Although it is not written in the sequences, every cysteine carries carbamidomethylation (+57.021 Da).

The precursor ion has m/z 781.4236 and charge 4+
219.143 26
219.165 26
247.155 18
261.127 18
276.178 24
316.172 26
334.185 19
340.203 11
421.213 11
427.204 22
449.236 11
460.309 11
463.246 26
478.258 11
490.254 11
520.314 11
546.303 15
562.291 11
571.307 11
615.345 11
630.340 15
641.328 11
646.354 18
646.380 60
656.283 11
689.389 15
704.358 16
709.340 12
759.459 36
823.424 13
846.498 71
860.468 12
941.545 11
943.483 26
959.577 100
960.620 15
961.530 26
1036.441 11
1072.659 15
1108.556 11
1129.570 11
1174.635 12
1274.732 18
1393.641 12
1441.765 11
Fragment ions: 959.577 y8; 846.498 y7; 646.380 y5; 759.459 y6; 316.172 b3-H2O; 463.246 b4-H2O; 334.185 b3; 1072.659 y9; 689.389 internal PYTTIL; 421.213 internal TATF; 1441.765 b14
Top candidate: VFSFPAPSHVVTATFPYTTILSIWLATR (confidence 90%)
Modified residues: none; Molecular formula: C151H224N34O38; Theoretical neutral mass: 3121.6641 Da; Precursor mass error: +0.4 ppm; Backbone bonds with an ion: 7 of 27; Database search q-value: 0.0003; Source protein: Testis-expressed protein 264 (TEX264, Q9Y6I9); Position in protein: 122-149; Protein's organism: Homo sapiens

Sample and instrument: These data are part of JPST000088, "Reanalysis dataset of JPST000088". Source organism: Homo sapiens. The proteins underwent trypsin digestion. Instrument of acquisition: TripleTOF 5600.